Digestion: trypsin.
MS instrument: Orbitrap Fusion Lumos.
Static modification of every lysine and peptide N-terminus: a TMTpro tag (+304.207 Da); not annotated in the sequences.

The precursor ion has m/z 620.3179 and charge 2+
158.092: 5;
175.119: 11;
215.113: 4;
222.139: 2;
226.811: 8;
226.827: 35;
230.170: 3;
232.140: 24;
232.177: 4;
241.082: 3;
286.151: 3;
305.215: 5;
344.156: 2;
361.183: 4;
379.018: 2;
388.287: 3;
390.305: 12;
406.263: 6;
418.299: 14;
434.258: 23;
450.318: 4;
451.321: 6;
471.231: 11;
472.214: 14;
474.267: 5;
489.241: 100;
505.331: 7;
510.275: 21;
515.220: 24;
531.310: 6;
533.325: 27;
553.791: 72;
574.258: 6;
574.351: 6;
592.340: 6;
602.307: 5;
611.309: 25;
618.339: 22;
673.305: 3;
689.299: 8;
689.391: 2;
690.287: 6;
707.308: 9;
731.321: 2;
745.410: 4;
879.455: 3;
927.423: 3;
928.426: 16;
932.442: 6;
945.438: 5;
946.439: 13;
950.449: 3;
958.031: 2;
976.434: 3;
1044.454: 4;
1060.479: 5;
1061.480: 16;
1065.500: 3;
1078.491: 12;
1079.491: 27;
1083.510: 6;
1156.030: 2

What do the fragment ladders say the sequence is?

The precursor ion at m/z 620.3179 carries charge 2+, so its neutral mass is 1238.621 Da.

The y series goes from the C-terminus, and its starting value is water plus a proton (19.018):
y1 175.119: +156.101 = R
y2 232.140: +57.021 = G
y3 361.183: +129.043 = E
y4 489.241: +128.058 = Q
y ion 707.308: +218.067 = possibly A + M(+15.99), or M + S
Difference between MH+ and the last y ion: 532.32 = possibly D + L/I, or E + V, after taking off the terminal +304.21

b series (read from the N-terminus; start 1.007, a proton):
b1 418.299: +417.292 = L/I with the terminal +304.21
b2 533.325: +115.026 = D
b ion 879.455: +346.130 = unidentified residues
Step from the final b ion to the whole peptide (MH+ - H2O): 342.16 = possibly R + W

Reading, N- to C-terminus: LD<218.067>QEGR (unresolved stretches are given as masses). Read L as L or I.

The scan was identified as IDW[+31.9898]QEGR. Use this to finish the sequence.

218.067 Da is W[+31.9898], whose residues add up to 218.069.
The whole peptide comes to 1238.622 Da, against 1238.621 measured.

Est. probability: 90%
Ions assigned: 489.241 -> y4, 533.325 -> b2, 611.309 -> p-H2O^2+, 232.140 -> y2, 472.214 -> y4-NH3, 418.299 -> b1, 390.305 -> a1, 471.231 -> y4-H2O, 175.119 -> y1, 707.308 -> y5, 689.299 -> y5-H2O, 505.331 -> a2, 690.287 -> y5-NH3, 158.092 -> y1-NH3, 305.215 -> cleaved tag, 215.113 -> y2-NH3, 361.183 -> y3, 879.455 -> b4, 344.156 -> y3-NH3